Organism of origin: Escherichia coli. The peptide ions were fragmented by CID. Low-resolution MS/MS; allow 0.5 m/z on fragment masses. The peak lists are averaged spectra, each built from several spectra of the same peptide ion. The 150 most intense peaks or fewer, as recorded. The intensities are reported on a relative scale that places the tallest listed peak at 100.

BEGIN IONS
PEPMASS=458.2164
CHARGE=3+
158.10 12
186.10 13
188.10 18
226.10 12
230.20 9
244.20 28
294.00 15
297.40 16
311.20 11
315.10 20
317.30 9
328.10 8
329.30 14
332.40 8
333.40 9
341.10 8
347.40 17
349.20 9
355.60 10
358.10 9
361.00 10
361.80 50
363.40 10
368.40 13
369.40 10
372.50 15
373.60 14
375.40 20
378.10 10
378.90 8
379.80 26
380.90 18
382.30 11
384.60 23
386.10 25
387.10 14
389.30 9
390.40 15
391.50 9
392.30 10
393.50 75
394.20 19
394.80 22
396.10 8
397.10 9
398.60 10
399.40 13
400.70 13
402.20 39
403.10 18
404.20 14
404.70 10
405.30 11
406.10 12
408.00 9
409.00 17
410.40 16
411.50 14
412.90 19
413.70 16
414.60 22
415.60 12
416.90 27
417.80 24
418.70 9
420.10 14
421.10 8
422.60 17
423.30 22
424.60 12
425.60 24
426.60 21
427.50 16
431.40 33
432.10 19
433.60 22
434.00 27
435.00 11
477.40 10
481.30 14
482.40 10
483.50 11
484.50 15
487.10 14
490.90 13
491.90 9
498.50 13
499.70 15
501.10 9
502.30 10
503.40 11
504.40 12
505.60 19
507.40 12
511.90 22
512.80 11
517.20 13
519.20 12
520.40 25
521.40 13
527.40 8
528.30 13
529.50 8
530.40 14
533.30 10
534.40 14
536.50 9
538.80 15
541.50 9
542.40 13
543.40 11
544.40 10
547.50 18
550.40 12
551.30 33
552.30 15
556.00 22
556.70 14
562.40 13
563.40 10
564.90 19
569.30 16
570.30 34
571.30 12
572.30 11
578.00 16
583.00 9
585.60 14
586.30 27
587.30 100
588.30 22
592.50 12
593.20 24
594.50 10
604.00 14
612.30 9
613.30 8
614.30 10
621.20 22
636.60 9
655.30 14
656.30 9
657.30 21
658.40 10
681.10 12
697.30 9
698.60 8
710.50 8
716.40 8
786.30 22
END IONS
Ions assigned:
244.20 → y2
315.10 → y3
393.50 → b7^2
402.20 → y4
586.30 → b5
587.30 → y6
588.30 → y6 isotope
657.30 → b6
658.40 → b6 isotope
716.40 → y7
786.30 → b7
Best candidate: MLHGM(ox)AEQGSAPK
Conf.: 85%
Other contenders: M(ox)LHGMAEQGSAPK (prob. 10%)
The peaks do not settle the modification site.
PTMs: oxidation on M5
Molecular formula: C56H93N17O19S2
Calculated monoisotopic mass: 1371.6275 Da
Share of listed intensity explained: 16%
Bond coverage: 6 of 12
Protein: Proline-specific permease ProY (proY, P0AAE2)
Position in protein: 308-320